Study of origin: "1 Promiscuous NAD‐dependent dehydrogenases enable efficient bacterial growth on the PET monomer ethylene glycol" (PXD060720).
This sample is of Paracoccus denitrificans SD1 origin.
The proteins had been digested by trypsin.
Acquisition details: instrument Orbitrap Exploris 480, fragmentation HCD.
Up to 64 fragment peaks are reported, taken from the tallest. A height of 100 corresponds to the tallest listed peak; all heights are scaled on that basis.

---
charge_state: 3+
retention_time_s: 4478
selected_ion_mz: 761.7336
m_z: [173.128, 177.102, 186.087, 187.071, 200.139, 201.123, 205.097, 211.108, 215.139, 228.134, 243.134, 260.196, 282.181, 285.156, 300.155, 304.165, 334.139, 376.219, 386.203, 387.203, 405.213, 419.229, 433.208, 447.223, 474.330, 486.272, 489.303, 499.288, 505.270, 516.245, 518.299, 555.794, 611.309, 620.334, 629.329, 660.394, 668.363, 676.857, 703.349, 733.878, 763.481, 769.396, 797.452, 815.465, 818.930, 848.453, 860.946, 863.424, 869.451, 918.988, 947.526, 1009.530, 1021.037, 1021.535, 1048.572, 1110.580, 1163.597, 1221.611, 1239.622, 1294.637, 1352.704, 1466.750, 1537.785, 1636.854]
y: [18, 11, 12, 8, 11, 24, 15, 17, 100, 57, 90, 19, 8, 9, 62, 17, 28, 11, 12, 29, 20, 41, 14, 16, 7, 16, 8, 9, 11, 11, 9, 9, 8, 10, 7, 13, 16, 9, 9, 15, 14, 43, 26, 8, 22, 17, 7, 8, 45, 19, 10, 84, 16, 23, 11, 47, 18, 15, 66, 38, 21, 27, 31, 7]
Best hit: IEGFVTVANIETPDHGETILK
How sure: confident
Mods: none
Monoisotopic mass: 2282.1794 Da
Share of listed intensity explained: 81%
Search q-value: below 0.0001
Source protein: Glycine--tRNA ligase beta subunit (glyS, A1AZF8)
Residues: 292-312
Protein's organism: Paracoccus denitrificans
Observed mass: 2282.179 Da
Peak labels: a2 at 215.14, b2 at 243.13, y9 at 1009.53, y11 at 1239.62, b3 at 300.16, int(NI) at 228.13, y10 at 1110.58, y16^2 at 869.45, y14^2 at 769.40, a4 at 419.23, y14 at 1537.79, int(EGF) at 334.14, y13 at 1466.75, y7 at 797.45, int(VT) at 201.12, y19^2 isotope at 1021.54, y15^2 at 818.93, y12 at 1352.70, int(GFVT) at 405.21, y2 at 260.20, y17^2 at 918.99, int(VT-CO) at 173.13, int(GFV) at 304.17, y19^2 at 1021.04, b4 at 447.22, int(GF) at 205.10, y13^2 at 733.88, y11-H2O at 1221.61, int(EGFV) at 433.21, y6 at 660.39, int(AN) at 186.09, int(TVAN) at 386.20, int(NI-CO) at 200.14, y9^2 at 505.27, int(GF-CO) at 177.10, y10^2 at 555.79, int(VAN) at 285.16, y12^2 at 676.86, int(EG) at 187.07, y11-H2O^2 at 611.31, y16-NH3^2 at 860.95, b6-H2O at 629.33, y4 at 474.33, y15 at 1636.85